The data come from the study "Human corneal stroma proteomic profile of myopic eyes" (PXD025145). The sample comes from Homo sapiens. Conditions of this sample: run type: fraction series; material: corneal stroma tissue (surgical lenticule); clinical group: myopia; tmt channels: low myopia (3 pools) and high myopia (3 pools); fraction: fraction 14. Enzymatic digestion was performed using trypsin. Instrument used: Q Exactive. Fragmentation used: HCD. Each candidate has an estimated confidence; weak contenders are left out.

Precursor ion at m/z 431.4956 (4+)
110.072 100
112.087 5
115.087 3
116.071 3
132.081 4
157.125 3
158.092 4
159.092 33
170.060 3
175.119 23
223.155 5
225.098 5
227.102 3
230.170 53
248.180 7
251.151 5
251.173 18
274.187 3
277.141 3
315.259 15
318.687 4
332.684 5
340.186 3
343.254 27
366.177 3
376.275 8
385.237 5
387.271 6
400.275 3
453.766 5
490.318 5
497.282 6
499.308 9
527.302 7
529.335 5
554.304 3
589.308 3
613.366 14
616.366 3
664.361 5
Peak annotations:
y1: 175.119
y2: 274.187
y3: 387.271
y5: 613.366
y6++: 385.237
y7++: 453.766
y8++: 497.282
y9++: 554.304
b1: 343.254
b2: 529.335
b3: 616.366
y1-NH3: 158.092
y10-NH3++: 589.308
a1: 315.259
internal SH: 225.098
internal PE: 227.102
internal PEL: 340.186
Imm-H: 110.072
Imm-R-NH3: 112.087
Imm-W: 159.092
cleaved tag: 230.170
Best candidate: (+229.16)-LWSNSHRPELVR, almost certain
Mods: a TMT 6/10/11-plex tag on the N-terminus | Elemental formula: C74[13C]4H124N23[15N]O20 | Precursor mass error: +0.3 ppm | Intensity explained: 76% | Cleavages seen: 10 of 11 | Organism: Homo sapiens | Residues the ladder does not order: P8-E9